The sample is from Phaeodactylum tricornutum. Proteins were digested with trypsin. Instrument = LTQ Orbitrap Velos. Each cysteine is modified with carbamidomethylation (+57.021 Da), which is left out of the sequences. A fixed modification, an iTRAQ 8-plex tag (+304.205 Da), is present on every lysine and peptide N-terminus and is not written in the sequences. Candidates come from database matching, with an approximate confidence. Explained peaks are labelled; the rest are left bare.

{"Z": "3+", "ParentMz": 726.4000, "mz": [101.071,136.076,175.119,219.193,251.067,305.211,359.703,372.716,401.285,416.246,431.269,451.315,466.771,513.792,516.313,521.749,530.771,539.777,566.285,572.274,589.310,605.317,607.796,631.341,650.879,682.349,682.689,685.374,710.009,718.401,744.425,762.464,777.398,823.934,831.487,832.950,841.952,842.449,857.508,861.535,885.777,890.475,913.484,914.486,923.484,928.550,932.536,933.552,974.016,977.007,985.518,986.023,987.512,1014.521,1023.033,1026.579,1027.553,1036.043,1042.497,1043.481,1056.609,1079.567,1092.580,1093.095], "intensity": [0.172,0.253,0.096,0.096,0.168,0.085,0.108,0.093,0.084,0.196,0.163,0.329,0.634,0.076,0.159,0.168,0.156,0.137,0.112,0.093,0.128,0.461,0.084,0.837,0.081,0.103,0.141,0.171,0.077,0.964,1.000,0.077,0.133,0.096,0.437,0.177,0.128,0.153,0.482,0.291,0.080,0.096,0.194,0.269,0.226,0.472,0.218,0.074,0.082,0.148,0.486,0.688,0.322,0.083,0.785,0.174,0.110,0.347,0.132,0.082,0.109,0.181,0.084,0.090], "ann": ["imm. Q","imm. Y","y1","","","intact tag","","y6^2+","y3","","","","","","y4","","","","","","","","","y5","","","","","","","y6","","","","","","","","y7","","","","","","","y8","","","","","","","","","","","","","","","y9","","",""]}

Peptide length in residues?
16 residues long.

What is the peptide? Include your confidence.
VQHTSTYQALIDDLLR, 99%

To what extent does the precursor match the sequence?
Calculated m/z 726.4004 implies an error of -0.6 ppm.

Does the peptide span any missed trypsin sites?
No missed cleavages.

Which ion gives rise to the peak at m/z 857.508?
m/z 857.508 represents y7, namely the last 7 residues (LIDDLLR), charge 1+.

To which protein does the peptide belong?
Sec1-like protein (PTTT1_LOCUS5415, A0A8J9SEQ2), residues 46 to 61.